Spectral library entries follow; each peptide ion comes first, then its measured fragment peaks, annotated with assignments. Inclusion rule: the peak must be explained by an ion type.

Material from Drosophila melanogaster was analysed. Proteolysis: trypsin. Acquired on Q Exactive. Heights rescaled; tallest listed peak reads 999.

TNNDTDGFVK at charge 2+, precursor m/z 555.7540
84.081 437 imm(K-NH3)
87.056 387 imm(N)
88.040 315 imm(D)
120.081 527 imm(F)
129.102 645 y1-H2O
130.086 362 y1-NH3
147.112 965 y1
198.087 186 b2-H2O
199.071 364 b2-NH3
216.097 999 b2
246.180 390 y2
450.269 585 y4
565.297 321 y5
666.341 555 y6
781.373 491 y7
878.386 177 y8-NH3
Confidence: 90%